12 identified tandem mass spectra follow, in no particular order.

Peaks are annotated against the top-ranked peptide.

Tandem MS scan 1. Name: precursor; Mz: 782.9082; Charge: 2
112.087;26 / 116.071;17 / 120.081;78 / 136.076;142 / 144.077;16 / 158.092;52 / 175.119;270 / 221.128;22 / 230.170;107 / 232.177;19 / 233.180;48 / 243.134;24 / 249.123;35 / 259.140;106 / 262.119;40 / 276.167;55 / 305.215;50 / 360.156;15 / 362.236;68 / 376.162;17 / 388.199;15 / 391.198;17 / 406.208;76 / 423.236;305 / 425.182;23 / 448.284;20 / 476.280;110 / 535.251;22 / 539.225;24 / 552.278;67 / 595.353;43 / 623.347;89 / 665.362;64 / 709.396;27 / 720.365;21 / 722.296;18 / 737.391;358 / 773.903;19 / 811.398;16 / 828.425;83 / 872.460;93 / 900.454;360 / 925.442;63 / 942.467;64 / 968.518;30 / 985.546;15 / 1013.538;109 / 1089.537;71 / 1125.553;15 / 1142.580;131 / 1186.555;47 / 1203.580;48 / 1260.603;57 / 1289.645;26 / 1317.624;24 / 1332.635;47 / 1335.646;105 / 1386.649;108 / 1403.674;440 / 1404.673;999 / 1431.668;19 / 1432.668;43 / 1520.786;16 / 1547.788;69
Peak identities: y1 at 175.119; y2 at 276.167; y3 at 423.236; y4 at 552.278; y5 at 665.362; y6 at 828.425; y7 at 942.467; y8 at 1089.537; y9 at 1203.580; b1 at 362.236; b2 at 476.280; b3 at 623.347; b4 at 737.391; b5 at 900.454; b6 at 1013.538; b7 at 1142.580; b8 at 1289.645; y1-NH3 at 158.092; y2-NH3 at 259.140; y3-NH3 at 406.208; y4-NH3 at 535.251; y6-NH3 at 811.398; y7-NH3 at 925.442; y9-NH3 at 1186.555; b4-NH3 at 720.365; b7-NH3 at 1125.553; a2 at 448.284; a3 at 595.353; a4 at 709.396; a5 at 872.460; a6 at 985.546; parent-H2O++ at 773.903; int(FT-CO) at 221.128; int(IE) at 243.134; int(FT) at 249.123; int(NF) at 262.119; int(NFN) at 376.162; int(NYI) at 391.198; int(FNY) at 425.182; int(NFNY) at 539.225; imm. R-NH3 at 112.087; imm. F at 120.081; imm. Y at 136.076; intact tag at 305.215
First choice: (+304.21)-GNFNYIEFTR (99%)

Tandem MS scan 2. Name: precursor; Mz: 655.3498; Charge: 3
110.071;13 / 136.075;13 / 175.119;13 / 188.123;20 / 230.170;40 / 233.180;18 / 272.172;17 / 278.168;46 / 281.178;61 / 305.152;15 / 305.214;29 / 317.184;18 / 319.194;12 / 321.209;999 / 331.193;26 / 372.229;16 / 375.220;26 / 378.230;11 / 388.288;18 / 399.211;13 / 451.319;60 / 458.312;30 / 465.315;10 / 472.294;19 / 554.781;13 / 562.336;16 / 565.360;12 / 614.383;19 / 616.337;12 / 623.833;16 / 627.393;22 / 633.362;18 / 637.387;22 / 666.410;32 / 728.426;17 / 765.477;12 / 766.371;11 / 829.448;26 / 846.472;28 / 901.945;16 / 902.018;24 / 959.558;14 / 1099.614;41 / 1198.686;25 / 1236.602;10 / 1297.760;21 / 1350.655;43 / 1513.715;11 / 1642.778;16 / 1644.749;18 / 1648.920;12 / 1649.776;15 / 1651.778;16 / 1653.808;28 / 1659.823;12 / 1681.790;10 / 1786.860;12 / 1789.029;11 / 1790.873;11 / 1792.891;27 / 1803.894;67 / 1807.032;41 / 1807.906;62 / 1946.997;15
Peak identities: y1 at 451.319; y2 at 614.383; y3 at 728.426; b4 at 846.472; b5 at 959.558; b6++ at 554.781; b7 at 1236.602; b8 at 1350.655; b9 at 1513.715; b4-NH3 at 829.448; imm. Y at 136.075; intact tag at 305.214
First choice: [+304.2071]-QRQEIC[+45.9877]QNYK[+304.2071] (90%)

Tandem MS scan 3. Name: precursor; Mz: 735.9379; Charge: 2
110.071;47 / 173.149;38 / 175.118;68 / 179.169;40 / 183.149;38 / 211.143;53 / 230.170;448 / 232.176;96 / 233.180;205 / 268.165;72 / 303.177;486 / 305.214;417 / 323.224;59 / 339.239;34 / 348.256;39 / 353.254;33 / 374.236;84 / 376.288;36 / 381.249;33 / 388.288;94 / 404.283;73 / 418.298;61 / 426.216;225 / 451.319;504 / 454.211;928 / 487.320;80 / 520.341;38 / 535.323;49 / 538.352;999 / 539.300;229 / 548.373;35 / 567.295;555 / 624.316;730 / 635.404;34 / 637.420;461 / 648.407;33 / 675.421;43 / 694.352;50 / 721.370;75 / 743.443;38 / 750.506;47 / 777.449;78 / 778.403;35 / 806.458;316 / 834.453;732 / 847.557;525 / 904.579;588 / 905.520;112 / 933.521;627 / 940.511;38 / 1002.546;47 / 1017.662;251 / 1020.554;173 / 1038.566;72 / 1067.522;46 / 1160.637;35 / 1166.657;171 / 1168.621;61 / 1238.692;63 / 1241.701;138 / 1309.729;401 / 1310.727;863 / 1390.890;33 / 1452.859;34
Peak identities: y1 at 451.319; y2 at 538.352; y3 at 637.420; y4 at 750.506; y5 at 847.557; y6 at 904.579; y7 at 1017.662; b1 at 454.211; b2 at 567.295; b3 at 624.316; b4 at 721.370; b5 at 834.453; b6 at 933.521; b7 at 1020.554; y2-H2O at 520.341; b7-H2O at 1002.546; a1 at 426.216; a2 at 539.300; a5 at 806.458; int(PL-CO) at 183.149; int(PL) at 211.143; int(LGP) at 268.165; int(LGPL) at 381.249; intact tag at 305.214
First choice: [+304.2071]-C[+45.9877]LGPLVSK[+304.2071] (90%)

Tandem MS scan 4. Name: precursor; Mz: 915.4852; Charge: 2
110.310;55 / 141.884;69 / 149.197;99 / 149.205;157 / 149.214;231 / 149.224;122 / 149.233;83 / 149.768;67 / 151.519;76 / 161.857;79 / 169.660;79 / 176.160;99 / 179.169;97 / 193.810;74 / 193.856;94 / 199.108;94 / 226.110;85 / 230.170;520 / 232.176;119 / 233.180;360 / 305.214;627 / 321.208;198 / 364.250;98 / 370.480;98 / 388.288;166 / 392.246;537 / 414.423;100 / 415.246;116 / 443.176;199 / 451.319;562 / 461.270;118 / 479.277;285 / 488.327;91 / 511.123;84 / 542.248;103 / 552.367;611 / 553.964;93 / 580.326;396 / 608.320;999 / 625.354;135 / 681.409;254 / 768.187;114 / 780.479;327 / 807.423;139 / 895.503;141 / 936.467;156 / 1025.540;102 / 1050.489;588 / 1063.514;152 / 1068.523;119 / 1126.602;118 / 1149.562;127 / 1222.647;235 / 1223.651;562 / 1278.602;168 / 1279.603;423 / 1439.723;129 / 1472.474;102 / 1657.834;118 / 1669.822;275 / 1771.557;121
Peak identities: y1 at 451.319; y2 at 552.367; y3 at 681.409; y4 at 780.479; y5 at 895.503; y8 at 1222.647; b1 at 392.246; b2 at 479.277; b3 at 608.320; b7 at 1050.489; b8 at 1149.562; b9 at 1278.602; b2-H2O at 461.270; a1 at 364.250; a3 at 580.326; int(PT) at 199.108; int(PTED) at 443.176; int(PTEDV) at 542.248; intact tag at 305.214
First choice: (+304.21)-SSEPTEDVETK(+304.21) (99%)

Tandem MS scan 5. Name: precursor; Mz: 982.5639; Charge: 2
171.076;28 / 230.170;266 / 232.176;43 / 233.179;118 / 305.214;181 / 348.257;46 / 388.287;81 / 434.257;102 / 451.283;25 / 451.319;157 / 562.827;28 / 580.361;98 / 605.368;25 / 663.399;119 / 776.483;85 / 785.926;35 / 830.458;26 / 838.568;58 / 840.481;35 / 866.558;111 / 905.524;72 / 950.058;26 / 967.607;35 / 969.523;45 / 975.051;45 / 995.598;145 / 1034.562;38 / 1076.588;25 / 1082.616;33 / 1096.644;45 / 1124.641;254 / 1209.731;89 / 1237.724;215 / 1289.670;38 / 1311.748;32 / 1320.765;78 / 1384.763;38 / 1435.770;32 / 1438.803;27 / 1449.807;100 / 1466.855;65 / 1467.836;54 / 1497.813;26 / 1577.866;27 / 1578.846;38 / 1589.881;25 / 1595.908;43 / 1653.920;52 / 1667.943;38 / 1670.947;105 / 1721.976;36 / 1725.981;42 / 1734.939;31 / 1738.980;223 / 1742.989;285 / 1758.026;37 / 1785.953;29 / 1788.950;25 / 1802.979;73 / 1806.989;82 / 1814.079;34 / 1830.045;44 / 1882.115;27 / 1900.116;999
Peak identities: y1 at 451.319; y2 at 580.361; y4 at 840.481; y5 at 969.523; b1 at 434.257; b2 at 866.558; b3 at 995.598; b4 at 1124.641; b4++ at 562.827; b5 at 1237.724; b6 at 1384.763; y3-CH4SO at 663.399; y4-CH4SO at 776.483; y5-CH4SO at 905.524; y6-CH4SO at 1034.562; b6-CH4SO at 1320.765; b7-CH4SO at 1449.807; a2 at 838.568; a3 at 967.607; a4 at 1096.644; a5 at 1209.731; intact tag at 305.214
First choice: (+304.21)-EK(+304.21)EELM(+15.99)EK(+304.21) (99%)

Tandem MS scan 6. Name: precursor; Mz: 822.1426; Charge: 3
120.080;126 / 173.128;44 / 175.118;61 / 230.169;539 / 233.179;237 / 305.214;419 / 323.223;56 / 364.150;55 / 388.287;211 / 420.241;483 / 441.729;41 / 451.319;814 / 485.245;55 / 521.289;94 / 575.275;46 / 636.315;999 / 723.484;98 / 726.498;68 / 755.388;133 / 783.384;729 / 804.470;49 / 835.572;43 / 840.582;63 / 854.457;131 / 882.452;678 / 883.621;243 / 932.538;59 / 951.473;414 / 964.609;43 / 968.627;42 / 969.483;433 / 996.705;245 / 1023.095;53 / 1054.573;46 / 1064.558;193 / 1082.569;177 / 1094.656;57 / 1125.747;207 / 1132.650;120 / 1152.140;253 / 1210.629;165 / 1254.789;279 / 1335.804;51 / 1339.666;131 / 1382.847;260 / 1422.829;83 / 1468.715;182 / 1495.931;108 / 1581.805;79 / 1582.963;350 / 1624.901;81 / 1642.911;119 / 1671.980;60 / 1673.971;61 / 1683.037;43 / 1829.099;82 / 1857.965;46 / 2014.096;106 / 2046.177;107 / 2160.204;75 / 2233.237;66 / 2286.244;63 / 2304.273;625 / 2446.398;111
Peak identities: y1 at 451.319; y2 at 883.621; y3 at 996.705; y4 at 1125.747; y5 at 1254.789; y6 at 1382.847; y7 at 1495.931; y8 at 1582.963; y10 at 1829.099; y12++ at 1023.095; b1 at 420.241; b2 at 521.289; b3 at 636.315; b4 at 783.384; b5 at 882.452; b6 at 969.483; b7 at 1082.569; b8 at 1210.629; b9 at 1339.666; b10 at 1468.715; b11 at 1581.805; b12 at 2014.096; b6-H2O at 951.473; b7-H2O at 1064.558; a4 at 755.388; a5 at 854.457; a7 at 1054.573; int(TDF) at 364.150; imm. F at 120.080; intact tag at 305.214
First choice: (+304.21)-DTDFVSLQEELK(+304.21)K(+304.21) (99%)

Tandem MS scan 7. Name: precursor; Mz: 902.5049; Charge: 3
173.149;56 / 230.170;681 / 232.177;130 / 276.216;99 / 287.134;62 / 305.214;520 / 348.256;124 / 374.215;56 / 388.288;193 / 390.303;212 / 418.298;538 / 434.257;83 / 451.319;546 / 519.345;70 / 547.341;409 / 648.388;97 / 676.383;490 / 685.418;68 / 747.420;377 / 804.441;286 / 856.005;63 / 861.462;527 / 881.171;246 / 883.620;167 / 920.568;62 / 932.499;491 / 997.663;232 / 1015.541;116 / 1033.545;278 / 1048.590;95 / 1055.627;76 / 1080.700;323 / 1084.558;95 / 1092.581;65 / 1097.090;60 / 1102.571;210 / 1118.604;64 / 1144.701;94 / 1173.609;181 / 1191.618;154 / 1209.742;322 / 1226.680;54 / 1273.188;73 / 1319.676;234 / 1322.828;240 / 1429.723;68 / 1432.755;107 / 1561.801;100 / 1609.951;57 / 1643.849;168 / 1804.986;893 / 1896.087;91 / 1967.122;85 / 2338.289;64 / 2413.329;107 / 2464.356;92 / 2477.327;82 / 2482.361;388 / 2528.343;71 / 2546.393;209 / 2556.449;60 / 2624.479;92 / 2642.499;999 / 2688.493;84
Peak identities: y1 at 451.319; y2 at 883.620; y3 at 997.663; y4 at 1144.701; b1 at 418.298; b2 at 547.341; b3 at 676.383; b4 at 747.420; b5 at 804.441; b6 at 861.462; b7 at 932.499; b8 at 1033.545; b10 at 1191.618; b11 at 1319.676; b12 at 1432.755; b13 at 1561.801; y4-CH4SO at 1080.700; y5-CH4SO at 1209.742; y6-CH4SO at 1322.828; b8-H2O at 1015.541; b9-H2O at 1102.571; b10-H2O at 1173.609; a1 at 390.303; a2 at 519.345; a3 at 648.388; parent-CH4SO+++ at 881.171; int(SAQ) at 287.134; intact tag at 305.214
First choice: (+304.21)-LEEAGGATSAQIEM(+15.99)NK(+304.21)K(+304.21) (99%)

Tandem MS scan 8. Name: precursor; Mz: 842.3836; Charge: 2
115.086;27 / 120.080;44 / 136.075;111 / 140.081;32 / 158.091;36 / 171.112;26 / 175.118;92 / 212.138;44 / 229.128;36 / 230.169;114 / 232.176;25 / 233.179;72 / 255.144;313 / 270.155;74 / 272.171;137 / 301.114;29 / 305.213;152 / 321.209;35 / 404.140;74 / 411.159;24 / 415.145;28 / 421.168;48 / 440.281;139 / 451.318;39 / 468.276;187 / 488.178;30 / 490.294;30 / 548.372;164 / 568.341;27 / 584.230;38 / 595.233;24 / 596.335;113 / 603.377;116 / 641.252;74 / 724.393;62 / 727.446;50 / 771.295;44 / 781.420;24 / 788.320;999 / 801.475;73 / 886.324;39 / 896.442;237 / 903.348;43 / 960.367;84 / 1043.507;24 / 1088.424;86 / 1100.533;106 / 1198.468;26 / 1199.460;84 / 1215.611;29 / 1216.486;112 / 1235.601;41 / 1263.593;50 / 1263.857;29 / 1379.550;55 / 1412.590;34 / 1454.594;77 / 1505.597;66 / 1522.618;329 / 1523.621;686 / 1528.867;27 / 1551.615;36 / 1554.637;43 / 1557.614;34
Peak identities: y1 at 175.118; y2 at 272.171; y3 at 421.168; y4 at 584.230; y5 at 641.252; y6 at 788.320; y7 at 903.348; y8 at 960.367; y9 at 1088.424; y10 at 1216.486; b1 at 468.276; b2 at 596.335; b3 at 724.393; b4 at 781.420; b5 at 896.442; b6 at 1043.507; b7 at 1100.533; b8 at 1263.593; b9 at 1412.590; y1-NH3 at 158.091; y2-NH3 at 255.144; y3-NH3 at 404.140; y6-NH3 at 771.295; y7-NH3 at 886.324; y10-H2O at 1198.468; y10-NH3 at 1199.460; a1 at 440.281; a2 at 568.341; a8 at 1235.601; int(QGD) at 301.114; imm. F at 120.080; imm. Y at 136.075; intact tag at 305.213
First choice: [+304.2071]-YQQGDFGYC[+45.9877]PR (90%)

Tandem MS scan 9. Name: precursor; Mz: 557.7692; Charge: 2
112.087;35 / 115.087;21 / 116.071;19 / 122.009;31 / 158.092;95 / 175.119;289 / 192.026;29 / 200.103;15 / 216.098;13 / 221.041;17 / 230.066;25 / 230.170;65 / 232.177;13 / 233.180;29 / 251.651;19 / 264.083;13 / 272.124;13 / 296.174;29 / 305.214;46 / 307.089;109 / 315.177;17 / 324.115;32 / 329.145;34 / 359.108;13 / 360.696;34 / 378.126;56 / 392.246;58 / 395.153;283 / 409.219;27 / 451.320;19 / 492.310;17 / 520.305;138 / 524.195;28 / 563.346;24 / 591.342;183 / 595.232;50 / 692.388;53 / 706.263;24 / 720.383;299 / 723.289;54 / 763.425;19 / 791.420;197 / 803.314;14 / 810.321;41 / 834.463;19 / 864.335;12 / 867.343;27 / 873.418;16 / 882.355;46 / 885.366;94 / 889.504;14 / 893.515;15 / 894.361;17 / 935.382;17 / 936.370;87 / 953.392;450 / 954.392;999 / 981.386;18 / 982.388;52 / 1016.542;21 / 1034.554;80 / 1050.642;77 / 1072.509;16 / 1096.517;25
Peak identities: y1 at 175.119; y2 at 324.115; y3 at 395.153; y4 at 524.195; y5 at 595.232; y6 at 723.289; b1 at 392.246; b2 at 520.305; b3 at 591.342; b4 at 720.383; b5 at 791.420; y1-NH3 at 158.092; y2-NH3 at 307.089; y3-NH3 at 378.126; y6-NH3 at 706.263; a2 at 492.310; a3 at 563.346; a4 at 692.388; a5 at 763.425; int(QA) at 200.103; int(AC[+45.9877]) at 221.041; int(AEA) at 272.124; int(QAE) at 329.145; imm. R-NH3 at 112.087; intact tag at 305.214
First choice: [+304.2071]-SQAEAC[+45.9877]R (90%)

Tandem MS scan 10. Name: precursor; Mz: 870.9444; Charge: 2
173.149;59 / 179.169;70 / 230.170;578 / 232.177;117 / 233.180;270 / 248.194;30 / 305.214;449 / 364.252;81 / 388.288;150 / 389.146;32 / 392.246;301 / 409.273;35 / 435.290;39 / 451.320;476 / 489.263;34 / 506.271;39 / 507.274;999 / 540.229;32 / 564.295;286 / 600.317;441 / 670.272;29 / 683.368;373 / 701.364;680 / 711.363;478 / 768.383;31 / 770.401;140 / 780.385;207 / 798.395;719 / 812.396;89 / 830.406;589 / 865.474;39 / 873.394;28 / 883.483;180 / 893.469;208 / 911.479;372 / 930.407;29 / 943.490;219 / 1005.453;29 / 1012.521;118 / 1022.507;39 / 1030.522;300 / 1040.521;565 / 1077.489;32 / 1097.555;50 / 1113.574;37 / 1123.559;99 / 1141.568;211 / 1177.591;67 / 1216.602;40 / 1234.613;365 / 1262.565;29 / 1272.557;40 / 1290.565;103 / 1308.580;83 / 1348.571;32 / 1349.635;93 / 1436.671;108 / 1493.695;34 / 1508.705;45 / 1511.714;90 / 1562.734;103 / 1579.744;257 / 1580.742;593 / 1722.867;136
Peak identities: y1 at 451.320; y2 at 600.317; y3 at 701.364; y4 at 830.406; y5 at 943.490; y6 at 1030.522; y7 at 1177.591; y8 at 1234.613; y9 at 1349.635; b1 at 392.246; b2 at 507.274; b3 at 564.295; b4 at 711.363; b5 at 798.395; b6 at 911.479; b7 at 1040.521; b8 at 1141.568; b9 at 1290.565; y4-H2O at 812.396; y6-H2O at 1012.521; y8-H2O at 1216.602; b2-H2O at 489.263; b5-H2O at 780.385; b6-H2O at 893.469; b7-H2O at 1022.507; b8-H2O at 1123.559; b9-H2O at 1272.557; a1 at 364.252; a4 at 683.368; a5 at 770.401; a6 at 883.483; a8 at 1113.574; a9 at 1262.565; intact tag at 305.214
First choice: [+304.2071]-SDGFSIETC[+45.9877]K[+304.2071] (90%)

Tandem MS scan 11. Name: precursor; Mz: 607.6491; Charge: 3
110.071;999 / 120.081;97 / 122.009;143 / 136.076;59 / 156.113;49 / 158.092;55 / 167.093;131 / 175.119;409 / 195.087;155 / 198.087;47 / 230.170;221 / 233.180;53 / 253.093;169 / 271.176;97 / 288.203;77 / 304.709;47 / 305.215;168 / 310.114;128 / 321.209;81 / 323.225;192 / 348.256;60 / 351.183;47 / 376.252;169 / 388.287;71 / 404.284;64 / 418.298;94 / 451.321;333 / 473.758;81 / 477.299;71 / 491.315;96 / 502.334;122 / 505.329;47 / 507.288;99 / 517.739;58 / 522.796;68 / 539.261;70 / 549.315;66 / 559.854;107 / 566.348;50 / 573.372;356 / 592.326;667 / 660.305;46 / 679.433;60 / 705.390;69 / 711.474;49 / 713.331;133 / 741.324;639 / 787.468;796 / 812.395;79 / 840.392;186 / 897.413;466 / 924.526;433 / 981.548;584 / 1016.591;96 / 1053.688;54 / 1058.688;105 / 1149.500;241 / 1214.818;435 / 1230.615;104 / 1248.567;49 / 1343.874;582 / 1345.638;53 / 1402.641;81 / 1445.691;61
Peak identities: y1 at 175.119; y2 at 288.203; y4 at 502.334; y5 at 573.372; y7 at 787.468; y8 at 924.526; y9 at 981.548; y13 at 1445.691; b1 at 376.252; b2 at 477.299; b3 at 592.326; b4 at 741.324; b5 at 840.392; b6 at 897.413; b7++ at 517.739; b8 at 1149.500; b9 at 1248.567; b10++ at 660.305; y1-NH3 at 158.092; y2-NH3 at 271.176; b11-H2O at 1402.641; a1 at 348.256; a4 at 713.331; a5 at 812.395; int(GH-CO) at 167.093; int(GH) at 195.087; int(HD) at 253.093; int(GHD) at 310.114; imm. H at 110.071; intact tag at 305.215
First choice: [+304.2071]-ATDC[+45.9877]VGHDVATLLR (90%)

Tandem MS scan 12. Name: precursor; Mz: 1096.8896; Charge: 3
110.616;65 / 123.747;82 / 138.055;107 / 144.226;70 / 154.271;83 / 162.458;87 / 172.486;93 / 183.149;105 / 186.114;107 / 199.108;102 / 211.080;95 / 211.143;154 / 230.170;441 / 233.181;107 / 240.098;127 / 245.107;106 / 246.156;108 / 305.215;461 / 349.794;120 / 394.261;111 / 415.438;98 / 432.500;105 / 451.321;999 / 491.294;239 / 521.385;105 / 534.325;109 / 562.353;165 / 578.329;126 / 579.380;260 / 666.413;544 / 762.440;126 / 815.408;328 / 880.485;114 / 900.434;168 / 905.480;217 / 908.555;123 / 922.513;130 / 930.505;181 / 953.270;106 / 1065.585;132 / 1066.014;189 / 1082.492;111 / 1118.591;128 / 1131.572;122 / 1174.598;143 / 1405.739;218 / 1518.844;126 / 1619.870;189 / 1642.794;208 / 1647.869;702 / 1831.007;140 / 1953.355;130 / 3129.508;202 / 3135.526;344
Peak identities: y1 at 451.321; y2 at 579.380; y3 at 666.413; y4 at 815.408; b1 at 491.294; b2 at 578.329; b5 at 922.513; b10 at 1405.739; b11 at 1518.844; b12 at 1647.869; y2-NH3 at 562.353; b5-NH3 at 905.480; b7-NH3 at 1131.572; a12 at 1619.870; int(PL-CO) at 183.149; int(PL) at 211.143; intact tag at 305.215
First choice: [+304.2071]-WSSTRPEVASIEPLGSSEQQC[+45.9877]SQK[+304.2071] (90%)

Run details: The sample analysed here came from Mus musculus. Proteins were subjected to digestion with trypsin. Spectra were acquired on Orbitrap Fusion Lumos.